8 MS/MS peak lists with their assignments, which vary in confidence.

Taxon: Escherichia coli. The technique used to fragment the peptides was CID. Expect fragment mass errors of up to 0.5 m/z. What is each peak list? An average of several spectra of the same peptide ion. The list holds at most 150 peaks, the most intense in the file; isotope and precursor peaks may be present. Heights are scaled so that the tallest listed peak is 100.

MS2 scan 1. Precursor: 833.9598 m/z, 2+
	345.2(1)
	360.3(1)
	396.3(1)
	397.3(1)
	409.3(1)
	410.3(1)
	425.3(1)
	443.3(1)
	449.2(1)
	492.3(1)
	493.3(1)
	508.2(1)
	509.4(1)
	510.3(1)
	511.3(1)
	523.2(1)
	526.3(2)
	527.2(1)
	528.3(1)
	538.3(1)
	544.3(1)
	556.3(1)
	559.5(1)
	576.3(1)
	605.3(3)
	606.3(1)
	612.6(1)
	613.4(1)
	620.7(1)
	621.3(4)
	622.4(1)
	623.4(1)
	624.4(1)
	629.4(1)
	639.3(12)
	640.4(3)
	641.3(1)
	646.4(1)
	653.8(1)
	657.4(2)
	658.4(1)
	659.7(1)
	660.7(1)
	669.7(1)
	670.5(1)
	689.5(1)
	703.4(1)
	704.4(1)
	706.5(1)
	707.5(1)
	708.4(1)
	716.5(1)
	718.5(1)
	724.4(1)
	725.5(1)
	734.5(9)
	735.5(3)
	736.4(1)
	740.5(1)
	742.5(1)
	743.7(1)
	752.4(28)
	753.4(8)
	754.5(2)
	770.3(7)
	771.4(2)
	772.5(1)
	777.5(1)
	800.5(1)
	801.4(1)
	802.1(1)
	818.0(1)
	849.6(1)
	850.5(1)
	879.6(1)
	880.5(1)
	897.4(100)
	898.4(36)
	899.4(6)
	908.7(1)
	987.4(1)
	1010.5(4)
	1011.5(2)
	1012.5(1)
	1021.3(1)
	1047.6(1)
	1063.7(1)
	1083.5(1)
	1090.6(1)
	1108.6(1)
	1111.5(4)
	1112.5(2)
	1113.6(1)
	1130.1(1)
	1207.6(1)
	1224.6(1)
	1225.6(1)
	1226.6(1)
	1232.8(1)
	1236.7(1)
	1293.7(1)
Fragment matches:
897.4 → y(9)
1010.5 → y(10) +I
1111.5 → y(11) +T
657.4 → b(6)
770.3 → b(7) +I
639.3 → b(6)-H2O
752.4 → b(7)-H2O
640.4 → b(6)-H2O isotope
658.4 → b(6) isotope
753.4 → b(7)-H2O isotope
771.4 → b(7) isotope
898.4 → y(9) isotope
1011.5 → y(10) isotope
1112.5 → y(11) isotope
Best hit: ESILLTIPPGSQAGQR
Reliability: very likely
Explained intensity: 75%

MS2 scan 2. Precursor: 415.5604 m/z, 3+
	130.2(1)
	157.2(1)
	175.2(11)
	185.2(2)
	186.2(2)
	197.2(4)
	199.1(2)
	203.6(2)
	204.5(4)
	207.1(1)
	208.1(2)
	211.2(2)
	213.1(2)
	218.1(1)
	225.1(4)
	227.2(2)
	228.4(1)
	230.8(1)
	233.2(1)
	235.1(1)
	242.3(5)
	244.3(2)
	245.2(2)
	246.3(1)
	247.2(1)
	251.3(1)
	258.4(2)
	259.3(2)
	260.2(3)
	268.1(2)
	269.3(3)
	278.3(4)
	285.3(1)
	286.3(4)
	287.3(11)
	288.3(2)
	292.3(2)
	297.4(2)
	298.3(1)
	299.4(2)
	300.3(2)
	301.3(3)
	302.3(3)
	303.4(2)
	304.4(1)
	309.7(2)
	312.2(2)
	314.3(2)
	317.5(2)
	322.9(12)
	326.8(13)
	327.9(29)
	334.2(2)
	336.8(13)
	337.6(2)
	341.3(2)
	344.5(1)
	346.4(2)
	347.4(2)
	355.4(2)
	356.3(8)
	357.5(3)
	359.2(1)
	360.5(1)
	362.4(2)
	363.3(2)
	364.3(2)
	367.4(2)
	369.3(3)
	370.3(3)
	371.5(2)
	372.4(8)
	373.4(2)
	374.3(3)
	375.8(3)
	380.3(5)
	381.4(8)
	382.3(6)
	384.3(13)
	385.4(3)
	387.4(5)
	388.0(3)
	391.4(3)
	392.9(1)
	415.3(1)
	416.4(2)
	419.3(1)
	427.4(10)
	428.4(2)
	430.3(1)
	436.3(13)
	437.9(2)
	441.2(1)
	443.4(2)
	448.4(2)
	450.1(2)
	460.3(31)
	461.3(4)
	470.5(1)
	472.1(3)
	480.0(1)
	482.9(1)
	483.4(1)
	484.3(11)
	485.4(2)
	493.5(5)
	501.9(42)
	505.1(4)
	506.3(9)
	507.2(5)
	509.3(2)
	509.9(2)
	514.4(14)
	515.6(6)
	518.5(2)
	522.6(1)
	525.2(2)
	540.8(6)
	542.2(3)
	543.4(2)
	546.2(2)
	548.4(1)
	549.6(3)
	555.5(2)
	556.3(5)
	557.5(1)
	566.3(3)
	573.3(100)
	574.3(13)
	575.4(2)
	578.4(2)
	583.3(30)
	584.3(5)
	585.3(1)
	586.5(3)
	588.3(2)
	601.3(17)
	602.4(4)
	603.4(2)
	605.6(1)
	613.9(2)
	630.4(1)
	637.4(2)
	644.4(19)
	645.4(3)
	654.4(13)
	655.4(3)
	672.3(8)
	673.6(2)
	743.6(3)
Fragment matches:
460.3 → y(4)
573.3 → y(5) +L
287.3 → y(5)²⁺
644.4 → y(6) +A
322.9 → y(6)²⁺
372.4 → y(7)²⁺ +V
436.3 → y(8)²⁺ +Q
501.9 → y(9)²⁺ +M
601.3 → b(5)
672.3 → b(6) +A
336.8 → b(6)²⁺
514.4 → b(9)²⁺ +LNQ
225.1 → b(2)-H2O
484.3 → b(4)-H2O
583.3 → b(5)-H2O
327.9 → b(6)-H2O²⁺
384.3 → b(7)-H2O²⁺
461.3 → y(4) isotope
485.4 → b(4)-H2O isotope
574.3 → y(5) isotope
602.4 → b(5) isotope
645.4 → y(6) isotope
Best hit: EIMQVALNQAK
Reliability: near certain
Explained intensity: 54%

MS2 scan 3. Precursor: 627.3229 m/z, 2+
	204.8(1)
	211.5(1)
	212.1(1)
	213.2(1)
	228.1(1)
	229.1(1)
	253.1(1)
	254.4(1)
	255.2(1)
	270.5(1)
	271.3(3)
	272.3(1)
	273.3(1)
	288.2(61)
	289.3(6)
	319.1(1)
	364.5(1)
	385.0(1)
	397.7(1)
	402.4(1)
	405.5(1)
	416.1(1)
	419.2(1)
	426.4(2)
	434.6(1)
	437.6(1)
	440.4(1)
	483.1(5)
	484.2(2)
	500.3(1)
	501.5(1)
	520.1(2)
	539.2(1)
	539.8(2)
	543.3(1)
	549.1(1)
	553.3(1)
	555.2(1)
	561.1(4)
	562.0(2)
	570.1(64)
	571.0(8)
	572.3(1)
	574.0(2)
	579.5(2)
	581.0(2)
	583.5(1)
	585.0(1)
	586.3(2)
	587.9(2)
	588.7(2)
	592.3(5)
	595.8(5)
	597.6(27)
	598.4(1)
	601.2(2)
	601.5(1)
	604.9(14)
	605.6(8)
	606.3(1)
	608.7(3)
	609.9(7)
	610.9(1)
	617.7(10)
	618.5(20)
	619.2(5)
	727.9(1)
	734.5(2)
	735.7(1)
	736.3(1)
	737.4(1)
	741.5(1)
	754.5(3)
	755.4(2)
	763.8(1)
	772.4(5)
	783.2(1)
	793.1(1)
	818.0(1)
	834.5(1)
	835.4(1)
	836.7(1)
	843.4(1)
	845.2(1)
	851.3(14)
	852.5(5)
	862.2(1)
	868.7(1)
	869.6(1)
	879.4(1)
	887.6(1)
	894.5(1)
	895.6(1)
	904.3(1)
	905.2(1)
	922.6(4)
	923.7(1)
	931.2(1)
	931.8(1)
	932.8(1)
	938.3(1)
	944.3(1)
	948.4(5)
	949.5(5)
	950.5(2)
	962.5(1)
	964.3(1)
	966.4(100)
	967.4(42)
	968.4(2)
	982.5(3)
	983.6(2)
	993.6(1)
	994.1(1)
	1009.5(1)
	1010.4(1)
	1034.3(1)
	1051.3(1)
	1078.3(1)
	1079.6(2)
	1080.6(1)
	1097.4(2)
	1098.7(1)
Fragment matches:
288.2 → y(2) +LR
734.5 → y(6)
982.5 → y(8) +FT
570.1 → y(9)²⁺ +R
754.5 → b(6)
851.3 → b(7) +P
966.4 → b(8) +D
1079.6 → b(9) +L
948.4 → b(8)-H2O
949.5 → b(8)-NH3
618.5 → precursor-H2O²⁺
950.5 → b(8)-NH3 isotope
967.4 → b(8) isotope
983.6 → y(8) isotope
1080.6 → b(9) isotope
Best hit: DRFTPHPDLR
Reliability: near certain
Explained intensity: 60%

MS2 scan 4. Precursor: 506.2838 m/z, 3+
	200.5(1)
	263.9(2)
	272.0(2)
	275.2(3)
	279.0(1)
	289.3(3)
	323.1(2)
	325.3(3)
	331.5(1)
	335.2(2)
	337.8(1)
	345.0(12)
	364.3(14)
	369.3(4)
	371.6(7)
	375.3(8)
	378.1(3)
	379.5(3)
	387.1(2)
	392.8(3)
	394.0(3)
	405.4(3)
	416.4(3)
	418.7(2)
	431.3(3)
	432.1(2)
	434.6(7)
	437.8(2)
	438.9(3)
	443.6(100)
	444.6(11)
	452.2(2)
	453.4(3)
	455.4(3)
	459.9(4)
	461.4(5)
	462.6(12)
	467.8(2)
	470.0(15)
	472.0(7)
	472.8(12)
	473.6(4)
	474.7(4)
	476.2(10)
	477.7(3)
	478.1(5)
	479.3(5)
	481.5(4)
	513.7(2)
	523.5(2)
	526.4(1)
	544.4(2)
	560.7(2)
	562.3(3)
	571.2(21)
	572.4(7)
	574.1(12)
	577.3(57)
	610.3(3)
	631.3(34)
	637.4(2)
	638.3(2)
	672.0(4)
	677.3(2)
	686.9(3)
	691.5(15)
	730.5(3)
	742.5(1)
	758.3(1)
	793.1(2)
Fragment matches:
375.3 → y(3) +SIR
577.3 → y(5) +SD
443.6 → y(8)²⁺ +PVI
574.1 → y(10)²⁺ +LF
631.3 → b(6)
Best hit: AADILFPVISDSIR
Reliability: likely

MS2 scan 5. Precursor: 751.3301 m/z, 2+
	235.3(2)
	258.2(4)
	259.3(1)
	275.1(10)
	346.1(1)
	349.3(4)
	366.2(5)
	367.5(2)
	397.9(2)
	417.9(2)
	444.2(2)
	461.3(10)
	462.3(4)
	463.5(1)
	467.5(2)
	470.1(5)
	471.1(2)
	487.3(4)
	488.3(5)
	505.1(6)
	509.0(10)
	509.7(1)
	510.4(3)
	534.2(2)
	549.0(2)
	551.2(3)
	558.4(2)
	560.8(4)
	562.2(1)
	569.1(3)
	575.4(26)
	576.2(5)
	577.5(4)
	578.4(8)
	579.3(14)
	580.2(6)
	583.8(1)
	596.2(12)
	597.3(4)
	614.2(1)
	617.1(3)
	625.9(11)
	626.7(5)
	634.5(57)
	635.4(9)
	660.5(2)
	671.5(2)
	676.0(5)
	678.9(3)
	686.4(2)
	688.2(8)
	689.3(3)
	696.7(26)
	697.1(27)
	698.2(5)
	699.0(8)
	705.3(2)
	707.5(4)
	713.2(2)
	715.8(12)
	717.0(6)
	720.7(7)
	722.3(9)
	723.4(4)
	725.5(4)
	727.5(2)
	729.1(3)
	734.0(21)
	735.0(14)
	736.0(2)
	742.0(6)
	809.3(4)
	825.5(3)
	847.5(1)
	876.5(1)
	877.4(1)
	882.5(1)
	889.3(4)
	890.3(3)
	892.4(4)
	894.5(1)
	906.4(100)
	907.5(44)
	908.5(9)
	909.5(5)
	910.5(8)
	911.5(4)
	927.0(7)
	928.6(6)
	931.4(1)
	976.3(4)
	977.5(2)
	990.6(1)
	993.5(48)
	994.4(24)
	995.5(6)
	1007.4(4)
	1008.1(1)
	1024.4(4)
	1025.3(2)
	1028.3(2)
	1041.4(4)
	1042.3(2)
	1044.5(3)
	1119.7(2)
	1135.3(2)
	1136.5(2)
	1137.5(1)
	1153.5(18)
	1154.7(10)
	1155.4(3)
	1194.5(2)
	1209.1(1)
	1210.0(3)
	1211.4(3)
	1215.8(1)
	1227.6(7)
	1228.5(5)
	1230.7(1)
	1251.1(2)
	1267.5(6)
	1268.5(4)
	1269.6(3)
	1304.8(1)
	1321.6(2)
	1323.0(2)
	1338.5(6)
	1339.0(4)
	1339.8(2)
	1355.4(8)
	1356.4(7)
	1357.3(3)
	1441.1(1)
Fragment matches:
275.1 → y(2) +QK
461.3 → y(3) +W
575.4 → y(4) +N
722.3 → y(5) +F
809.3 → y(6) +S
906.4 → y(7) +P
993.5 → y(8) +S
1153.5 → y(9) +C(cam)
1267.5 → y(10) +N
634.5 → y(10)²⁺
715.8 → y(11)²⁺ +Y
509.0 → b(4)
596.2 → b(5) +S
1041.4 → b(9)
1227.6 → b(10) +W
1355.4 → b(11) +Q
258.2 → y(2)-NH3
1136.5 → y(9)-NH3
579.3 → b(5)-NH3
1024.4 → b(9)-NH3
1338.5 → b(11)-NH3
462.3 → y(3) isotope
580.2 → b(5)-NH3 isotope
597.3 → b(5) isotope
723.4 → y(5) isotope
907.5 → y(7) isotope
994.4 → y(8) isotope
1025.3 → b(9)-NH3 isotope
1042.3 → b(9) isotope
1137.5 → y(9)-NH3 isotope
1154.7 → y(9) isotope
1228.5 → b(10) isotope
1268.5 → y(10) isotope
1356.4 → b(11) isotope
Best hit: AYNC(cam)SPSFNWQK
Reliability: near certain
Explained intensity: 55%

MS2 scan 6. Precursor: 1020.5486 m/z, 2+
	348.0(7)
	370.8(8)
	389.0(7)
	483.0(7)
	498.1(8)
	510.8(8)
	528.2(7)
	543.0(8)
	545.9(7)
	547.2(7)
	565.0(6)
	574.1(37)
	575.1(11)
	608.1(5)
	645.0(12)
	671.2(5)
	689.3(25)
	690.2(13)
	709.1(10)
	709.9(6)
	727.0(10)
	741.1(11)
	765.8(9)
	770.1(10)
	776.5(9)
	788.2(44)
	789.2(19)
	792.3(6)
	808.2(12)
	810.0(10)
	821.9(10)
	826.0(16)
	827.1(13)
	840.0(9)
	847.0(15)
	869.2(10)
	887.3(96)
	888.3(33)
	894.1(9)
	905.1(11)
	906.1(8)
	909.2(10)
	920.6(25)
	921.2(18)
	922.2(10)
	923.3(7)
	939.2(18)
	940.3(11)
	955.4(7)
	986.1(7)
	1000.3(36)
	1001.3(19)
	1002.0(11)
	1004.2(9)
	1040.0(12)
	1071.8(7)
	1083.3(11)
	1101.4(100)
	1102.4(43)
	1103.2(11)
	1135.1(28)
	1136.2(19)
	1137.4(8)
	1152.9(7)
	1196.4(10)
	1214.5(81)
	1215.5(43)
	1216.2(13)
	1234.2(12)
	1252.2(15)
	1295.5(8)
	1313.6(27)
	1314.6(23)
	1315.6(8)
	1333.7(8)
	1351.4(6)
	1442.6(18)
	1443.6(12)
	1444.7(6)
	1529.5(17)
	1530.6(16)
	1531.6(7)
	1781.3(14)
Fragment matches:
389.0 → y(3) +EIK
574.1 → y(5) +GK
788.2 → y(7) +VD
887.3 → y(8) +V
1000.3 → y(9) +I
1101.4 → y(10) +T
1214.5 → y(11) +L
608.1 → y(11)²⁺
1313.6 → y(12) +V
1442.6 → y(13) +E
1529.5 → y(14) +S
847.0 → y(15)²⁺ +Y
348.0 → b(3) +AEF
727.0 → b(6) +YSE
826.0 → b(7) +V
939.2 → b(8) +L
1351.4 → b(12)
671.2 → y(6)-H2O
869.2 → y(8)-H2O
1295.5 → y(12)-H2O
709.1 → b(6)-H2O
808.2 → b(7)-H2O
921.2 → b(8)-H2O
483.0 → a(4)
575.1 → y(5) isotope
709.9 → b(6)-H2O isotope
789.2 → y(7) isotope
888.3 → y(8) isotope
922.2 → b(8)-H2O isotope
940.3 → b(8) isotope
1001.3 → y(9) isotope
1102.4 → y(10) isotope
1215.5 → y(11) isotope
1314.6 → y(12) isotope
1443.6 → y(13) isotope
1530.6 → y(14) isotope
Best hit: AEFYSEVLTIVVDGKEIK
Reliability: near certain
Explained intensity: 63%

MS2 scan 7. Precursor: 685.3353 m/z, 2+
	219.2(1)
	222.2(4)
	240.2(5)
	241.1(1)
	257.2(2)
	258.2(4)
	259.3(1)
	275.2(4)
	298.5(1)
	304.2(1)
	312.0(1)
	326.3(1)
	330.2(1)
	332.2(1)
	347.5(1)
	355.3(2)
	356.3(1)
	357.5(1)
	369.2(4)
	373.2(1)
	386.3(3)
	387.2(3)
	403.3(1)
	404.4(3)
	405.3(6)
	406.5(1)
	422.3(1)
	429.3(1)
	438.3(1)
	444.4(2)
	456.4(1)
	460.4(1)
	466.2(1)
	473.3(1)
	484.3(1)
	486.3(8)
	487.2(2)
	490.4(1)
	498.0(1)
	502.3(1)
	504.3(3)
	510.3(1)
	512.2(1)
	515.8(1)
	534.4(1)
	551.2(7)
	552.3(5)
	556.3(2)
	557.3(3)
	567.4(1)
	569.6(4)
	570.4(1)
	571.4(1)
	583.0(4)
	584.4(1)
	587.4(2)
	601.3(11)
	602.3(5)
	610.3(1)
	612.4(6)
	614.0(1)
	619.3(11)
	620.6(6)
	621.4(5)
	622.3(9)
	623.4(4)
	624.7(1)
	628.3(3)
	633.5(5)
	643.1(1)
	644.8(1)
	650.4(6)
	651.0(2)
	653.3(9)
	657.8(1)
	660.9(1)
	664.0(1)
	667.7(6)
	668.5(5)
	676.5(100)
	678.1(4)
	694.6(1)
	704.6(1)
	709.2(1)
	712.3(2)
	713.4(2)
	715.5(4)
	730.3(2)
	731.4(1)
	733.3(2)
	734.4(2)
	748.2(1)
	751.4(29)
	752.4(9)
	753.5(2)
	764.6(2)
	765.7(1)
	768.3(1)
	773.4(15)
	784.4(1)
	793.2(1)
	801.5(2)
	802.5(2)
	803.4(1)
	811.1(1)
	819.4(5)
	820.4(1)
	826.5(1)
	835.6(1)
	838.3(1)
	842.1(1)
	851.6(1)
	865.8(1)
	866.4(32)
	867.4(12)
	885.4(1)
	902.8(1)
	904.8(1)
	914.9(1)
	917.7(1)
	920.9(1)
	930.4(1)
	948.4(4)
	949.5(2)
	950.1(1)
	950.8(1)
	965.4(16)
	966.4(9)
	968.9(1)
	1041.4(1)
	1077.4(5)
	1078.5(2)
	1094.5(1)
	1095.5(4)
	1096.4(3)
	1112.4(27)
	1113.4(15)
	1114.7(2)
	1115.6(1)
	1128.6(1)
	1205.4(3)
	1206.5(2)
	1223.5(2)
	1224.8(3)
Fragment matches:
275.2 → y(2) +QK
551.2 → y(4) +FE
622.3 → y(5) +A
751.4 → y(6) +E
866.4 → y(7) +D
965.4 → y(8) +V
1112.4 → y(9) +F
405.3 → b(3) +EKF
504.3 → b(4) +V
619.3 → b(5) +D
819.4 → b(7) +EA
733.3 → y(6)-H2O
240.2 → b(2)-H2O
486.3 → b(4)-H2O
601.3 → b(5)-H2O
730.3 → b(6)-H2O
801.5 → b(7)-H2O
1077.4 → b(9)-H2O
676.5 → precursor-H2O²⁺
623.4 → y(5) isotope
731.4 → b(6)-H2O isotope
752.4 → y(6) isotope
820.4 → b(7) isotope
867.4 → y(7) isotope
1113.4 → y(9) isotope
Best hit: EKFVDEAFEQK
Reliability: near certain
Explained intensity: 58%

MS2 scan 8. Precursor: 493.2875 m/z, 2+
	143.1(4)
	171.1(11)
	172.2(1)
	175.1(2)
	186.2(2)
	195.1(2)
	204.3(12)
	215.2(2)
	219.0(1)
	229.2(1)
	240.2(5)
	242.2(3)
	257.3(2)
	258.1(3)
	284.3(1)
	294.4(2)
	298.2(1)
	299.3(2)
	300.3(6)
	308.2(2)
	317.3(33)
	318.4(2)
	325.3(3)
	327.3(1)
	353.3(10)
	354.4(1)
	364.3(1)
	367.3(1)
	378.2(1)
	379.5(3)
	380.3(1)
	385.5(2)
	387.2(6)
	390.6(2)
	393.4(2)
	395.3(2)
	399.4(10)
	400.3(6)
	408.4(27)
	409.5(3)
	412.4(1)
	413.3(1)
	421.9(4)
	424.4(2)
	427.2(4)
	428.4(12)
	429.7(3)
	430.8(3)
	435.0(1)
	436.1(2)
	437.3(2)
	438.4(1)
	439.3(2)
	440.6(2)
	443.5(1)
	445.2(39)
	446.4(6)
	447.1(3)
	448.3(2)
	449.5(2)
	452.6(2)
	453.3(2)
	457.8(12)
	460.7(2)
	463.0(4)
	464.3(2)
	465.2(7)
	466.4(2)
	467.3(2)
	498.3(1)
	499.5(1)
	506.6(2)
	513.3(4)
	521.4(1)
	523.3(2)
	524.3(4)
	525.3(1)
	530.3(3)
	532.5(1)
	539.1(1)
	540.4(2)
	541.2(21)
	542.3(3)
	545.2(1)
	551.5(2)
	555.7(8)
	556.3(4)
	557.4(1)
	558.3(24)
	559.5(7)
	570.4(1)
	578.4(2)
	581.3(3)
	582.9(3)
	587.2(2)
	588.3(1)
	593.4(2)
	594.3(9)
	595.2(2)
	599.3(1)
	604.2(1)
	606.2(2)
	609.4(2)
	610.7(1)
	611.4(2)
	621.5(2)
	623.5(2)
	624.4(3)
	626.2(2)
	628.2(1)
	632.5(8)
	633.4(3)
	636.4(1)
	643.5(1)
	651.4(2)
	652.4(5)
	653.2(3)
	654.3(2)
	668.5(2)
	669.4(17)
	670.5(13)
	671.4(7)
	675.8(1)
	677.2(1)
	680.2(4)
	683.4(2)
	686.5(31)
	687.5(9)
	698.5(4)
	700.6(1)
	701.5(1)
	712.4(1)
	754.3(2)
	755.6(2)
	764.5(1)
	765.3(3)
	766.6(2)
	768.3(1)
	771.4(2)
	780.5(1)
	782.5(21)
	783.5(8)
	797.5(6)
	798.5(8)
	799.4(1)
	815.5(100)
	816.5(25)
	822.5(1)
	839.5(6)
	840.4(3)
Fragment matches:
204.3 → y(2) +GK
317.3 → y(3) +L
445.2 → y(4) +Q
558.3 → y(5) +I
686.5 → y(6) +Q
815.5 → y(7) +E
408.4 → y(7)²⁺
457.8 → y(8)²⁺ +V
171.1 → b(2) +AV
428.4 → b(4) +EQ
541.2 → b(5) +I
669.4 → b(6) +Q
782.5 → b(7) +L
839.5 → b(8) +G
186.2 → y(2)-H2O
797.5 → y(7)-H2O
798.5 → y(7)-NH3
399.4 → y(7)-H2O²⁺
523.3 → b(5)-H2O
524.3 → b(5)-NH3
652.4 → b(6)-NH3
143.1 → a(2)
446.4 → y(4) isotope
525.3 → b(5)-NH3 isotope
542.3 → b(5) isotope
687.5 → y(6) isotope
783.5 → b(7) isotope
799.4 → y(7)-NH3 isotope
816.5 → y(7) isotope
840.4 → b(8) isotope
Best hit: AVEQIQLGK
Reliability: near certain
Explained intensity: 61%